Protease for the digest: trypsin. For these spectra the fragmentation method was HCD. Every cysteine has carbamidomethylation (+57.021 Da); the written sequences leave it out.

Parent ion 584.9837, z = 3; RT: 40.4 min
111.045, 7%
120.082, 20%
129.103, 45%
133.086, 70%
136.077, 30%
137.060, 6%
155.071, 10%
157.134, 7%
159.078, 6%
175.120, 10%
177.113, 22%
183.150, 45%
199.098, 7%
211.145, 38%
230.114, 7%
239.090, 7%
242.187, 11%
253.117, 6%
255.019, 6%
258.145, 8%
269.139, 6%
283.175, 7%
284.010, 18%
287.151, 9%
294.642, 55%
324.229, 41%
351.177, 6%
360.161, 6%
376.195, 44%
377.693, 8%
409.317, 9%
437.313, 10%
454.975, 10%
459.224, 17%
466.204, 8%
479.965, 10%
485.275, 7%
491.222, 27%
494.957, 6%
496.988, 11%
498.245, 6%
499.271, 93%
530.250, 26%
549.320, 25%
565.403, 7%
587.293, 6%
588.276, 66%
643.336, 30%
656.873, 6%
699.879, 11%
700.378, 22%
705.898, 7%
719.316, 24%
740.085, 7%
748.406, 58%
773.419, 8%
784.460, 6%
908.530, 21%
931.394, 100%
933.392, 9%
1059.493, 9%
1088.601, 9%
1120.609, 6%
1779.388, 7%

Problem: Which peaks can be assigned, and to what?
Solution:
| m/z | ion |
|---|---|
| 175.120 | y1 |
| 258.145 | b3 |
| 294.642 | y6 2+ |
| 324.229 | int. LPL |
| 360.161 | y7 2+ |
| 376.195 | y4 |
| 437.313 | int. LPLL |
| 466.204 | y9 2+ |
| 491.222 | y5 |
| 499.271 | y14 3+ |
| 530.250 | y10 2+ |
| 588.276 | y6 |
| 643.336 | y12 2+ |
| 699.879 | y13 2+ |
| 719.316 | y7 |
| 748.406 | y14 2+ |
| 931.394 | y9 |
| 1059.493 | y10 |

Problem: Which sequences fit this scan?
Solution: SGLPLLLKPDMPN(deam)GSGR
Probability correct: 99%